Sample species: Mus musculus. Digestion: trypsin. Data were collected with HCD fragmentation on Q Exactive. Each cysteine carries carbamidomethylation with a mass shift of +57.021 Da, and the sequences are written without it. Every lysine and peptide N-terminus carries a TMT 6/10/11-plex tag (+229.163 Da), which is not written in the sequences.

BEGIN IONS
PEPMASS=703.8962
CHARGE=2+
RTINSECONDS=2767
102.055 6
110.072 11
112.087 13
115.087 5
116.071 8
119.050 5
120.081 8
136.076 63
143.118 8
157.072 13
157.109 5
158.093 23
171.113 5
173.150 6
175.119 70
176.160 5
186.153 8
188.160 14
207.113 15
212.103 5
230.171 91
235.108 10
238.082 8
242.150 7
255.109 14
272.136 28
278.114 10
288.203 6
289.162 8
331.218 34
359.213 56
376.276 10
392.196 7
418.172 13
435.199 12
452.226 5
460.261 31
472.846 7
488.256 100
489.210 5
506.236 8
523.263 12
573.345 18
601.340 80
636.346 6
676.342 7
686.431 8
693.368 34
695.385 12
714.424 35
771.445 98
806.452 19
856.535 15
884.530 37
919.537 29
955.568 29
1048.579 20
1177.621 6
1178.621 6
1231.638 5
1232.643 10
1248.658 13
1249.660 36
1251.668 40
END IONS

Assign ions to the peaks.
| m/z | ion |
|---|---|
| 175.119 | y1 +R |
| 289.162 | y2 +N |
| 452.226 | y3 +Y |
| 523.263 | y4 +A |
| 636.346 | y5 +I |
| 693.368 | y6 +G |
| 806.452 | y7 +I |
| 919.537 | y8 +L |
| 1048.579 | y9 +E |
| 359.213 | b1 +E |
| 488.256 | b2 +E |
| 601.340 | b3 +L |
| 714.424 | b4 +I |
| 771.445 | b5 +G |
| 884.530 | b6 +I |
| 955.568 | b7 +A |
| 157.109 | y1-H2O |
| 158.093 | y1-NH3 |
| 272.136 | y2-NH3 |
| 435.199 | y3-NH3 |
| 506.236 | y4-NH3 |
| 676.342 | y6-NH3 |
| 331.218 | a1 |
| 460.261 | a2 |
| 573.345 | a3 |
| 686.431 | a4 |
| 856.535 | a6 |
| 695.385 | prec-NH3(2+) |
| 143.118 | internal IG-CO |
| 171.113 | internal IG |
| 207.113 | internal AY-CO |
| 235.108 | internal AY |
| 242.150 | internal GIA |
| 278.114 | internal YN |
| 102.055 | Imm-E |
| 112.087 | Imm-R-NH3 |
| 136.076 | Imm-Y |
| 230.171 | tag ion |

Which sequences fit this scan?
EELIGIAYNR, probability 99%

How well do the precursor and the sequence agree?
Since the calculated m/z is 703.8957, the error works out to +0.7 ppm.